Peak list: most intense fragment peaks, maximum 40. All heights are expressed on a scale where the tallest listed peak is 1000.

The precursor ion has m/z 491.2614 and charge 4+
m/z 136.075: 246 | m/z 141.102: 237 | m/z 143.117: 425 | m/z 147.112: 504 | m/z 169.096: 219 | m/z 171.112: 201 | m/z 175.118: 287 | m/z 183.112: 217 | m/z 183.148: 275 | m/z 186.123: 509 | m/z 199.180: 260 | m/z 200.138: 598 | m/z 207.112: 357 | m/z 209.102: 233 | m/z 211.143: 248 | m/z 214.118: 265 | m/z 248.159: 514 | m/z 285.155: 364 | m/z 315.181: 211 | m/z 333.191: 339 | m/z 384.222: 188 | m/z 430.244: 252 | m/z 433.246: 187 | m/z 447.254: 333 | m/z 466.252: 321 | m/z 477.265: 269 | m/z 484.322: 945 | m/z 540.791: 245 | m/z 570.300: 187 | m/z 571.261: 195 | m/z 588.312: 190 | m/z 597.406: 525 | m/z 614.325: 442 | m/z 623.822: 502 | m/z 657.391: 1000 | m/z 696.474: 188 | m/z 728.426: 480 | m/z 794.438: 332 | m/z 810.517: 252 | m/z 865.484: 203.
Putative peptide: GKFPASFFNTHAPIAQTK (0.99)
Modified residues: none | Formula: C92H136N24O24 | Theoretical neutral mass: 1961.0159 Da | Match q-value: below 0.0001 | Protein's organism: Sparus aurata | Measured neutral mass: 1961.016 Da
Annotation: y1 at 147.112; b2-17 at 169.096; int PI-28 at 183.148; b2 at 186.123; b4-17^2 at 207.112; int HA at 209.102; int PI at 211.143; y2 at 248.159; b3-18 at 315.181; b3 at 333.191; b4 at 430.244; y8^2 at 433.246; y4 at 447.254; y10^2 at 540.791; b6-18 at 570.300; b6 at 588.312; y11^2 at 614.325; y6 at 657.391; y7 at 728.426; y8 at 865.484

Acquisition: Sampled organism(s): Sparus aurata. Sample conditions: material: skin mucus; treatment: hypoxia. Protein cleavage by trypsin. Instrument of acquisition: Q Exactive.